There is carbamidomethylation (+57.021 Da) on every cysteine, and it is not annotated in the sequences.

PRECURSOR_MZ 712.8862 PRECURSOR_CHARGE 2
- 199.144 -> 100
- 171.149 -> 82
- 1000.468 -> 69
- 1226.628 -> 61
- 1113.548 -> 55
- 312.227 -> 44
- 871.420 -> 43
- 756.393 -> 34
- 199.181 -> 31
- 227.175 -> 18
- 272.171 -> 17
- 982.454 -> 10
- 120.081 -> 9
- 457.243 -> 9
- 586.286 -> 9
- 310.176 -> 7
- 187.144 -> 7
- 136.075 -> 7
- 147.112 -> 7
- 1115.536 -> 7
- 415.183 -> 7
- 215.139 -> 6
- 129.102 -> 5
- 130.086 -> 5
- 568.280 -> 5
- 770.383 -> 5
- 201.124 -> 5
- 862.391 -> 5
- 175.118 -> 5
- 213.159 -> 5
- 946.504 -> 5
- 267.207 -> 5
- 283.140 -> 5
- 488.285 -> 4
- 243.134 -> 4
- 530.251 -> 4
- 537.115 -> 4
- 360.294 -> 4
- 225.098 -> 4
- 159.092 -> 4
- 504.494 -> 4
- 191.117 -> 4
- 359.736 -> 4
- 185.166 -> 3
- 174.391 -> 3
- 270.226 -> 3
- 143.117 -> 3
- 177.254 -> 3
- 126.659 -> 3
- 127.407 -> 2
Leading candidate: VVLLEDGIEFYK, 99%
Mods: none
Molecular formula: C68H105N13O20
Calculated mass: 1423.7599 Da
Source protein: Pleckstrin (PLEK, P08567)
Position in protein: 26-37
Order not shown by the fragments: G7-I8
Annotated peaks: 120.081 -> Imm-F | 129.102 -> y1-H2O | 130.086 -> y1-NH3 | 136.075 -> Imm-Y | 147.112 -> y1 | 171.149 -> a2 | 185.166 -> VL-CO internal | 199.144 -> b2 | 199.181 -> LL-CO internal | 213.159 -> VL internal | 215.139 -> LE-CO internal | 227.175 -> LL internal | 243.134 -> LE internal | 310.176 -> y2 | 312.227 -> b3 | 415.183 -> LEDG internal | 457.243 -> y3 | 568.280 -> y4-H2O | 586.286 -> y4 | 756.393 -> y6 | 871.420 -> y7 | 982.454 -> y8-H2O | 1000.468 -> y8 | 1113.548 -> y9 | 1226.628 -> y10

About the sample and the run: Origin (species): Homo sapiens. Fragmented by HCD.